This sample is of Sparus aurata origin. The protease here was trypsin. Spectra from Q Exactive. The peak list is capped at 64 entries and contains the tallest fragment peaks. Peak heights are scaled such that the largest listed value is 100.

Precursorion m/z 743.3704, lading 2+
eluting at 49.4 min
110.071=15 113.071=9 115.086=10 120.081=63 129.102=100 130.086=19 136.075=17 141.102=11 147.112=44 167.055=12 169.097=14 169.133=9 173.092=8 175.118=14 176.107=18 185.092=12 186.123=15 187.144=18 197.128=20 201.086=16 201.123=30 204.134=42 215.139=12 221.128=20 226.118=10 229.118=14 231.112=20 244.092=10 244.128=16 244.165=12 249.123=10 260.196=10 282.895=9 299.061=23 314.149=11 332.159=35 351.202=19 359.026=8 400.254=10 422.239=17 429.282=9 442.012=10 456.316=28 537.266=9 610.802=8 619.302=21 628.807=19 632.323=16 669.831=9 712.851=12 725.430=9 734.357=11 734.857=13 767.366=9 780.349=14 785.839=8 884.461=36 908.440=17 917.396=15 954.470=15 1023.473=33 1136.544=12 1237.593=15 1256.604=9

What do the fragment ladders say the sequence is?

Since the precursor at m/z 743.3704 has charge 2+, its neutral mass is 1484.726 Da.

Series: y; read from: C-terminus; start: water plus a proton (19.018):
y1 147.112: +128.094 = K
y2 204.134: +57.022 = G
y3 351.202: +147.068 = F
y4 422.239: +71.037 = A
y5 537.266: +115.027 = D
y7 780.349: +243.083 = a gap (could be D + Q, or E + N, or G + W, in either order)
y8 908.440: +128.091 = K
y9 1023.473: +115.033 = D
y10 1136.544: +113.071 = L/I
y11 1237.593: +101.049 = T
What remains between the final y ion and the whole peptide (MH+)? 248.14 = an unread stretch

Together the steps give <gap 248.14>TLDK<gap 243.083>DAFGK, with each open stretch written as its mass. Mass does not tell L from I, so L stands for either.

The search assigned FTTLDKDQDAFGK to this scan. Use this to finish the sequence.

248.14: FT, 248.116 by calculation
243.083: DQ, 243.086 by calculation
Whole peptide: calculated 1484.715 Da, measured 1484.726.

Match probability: 0.90
Marked peaks:
  129.102 y1-H2O
  120.081 F immonium
  147.112 y1
  204.134 y2
  332.159 b3-H2O
  1023.473 y9
  619.302 y11 2+
  231.112 b2-H2O
  221.128 a2
  351.202 y3
  130.086 y1-NH3
  422.239 y4
  908.440 y8
  186.123 y2-H2O
  1237.593 y11
  780.349 y7
  734.857 p-NH3 2+
  1136.544 y10
  734.357 p-H2O 2+
  249.123 b2
  669.831 y12 2+
  537.266 y5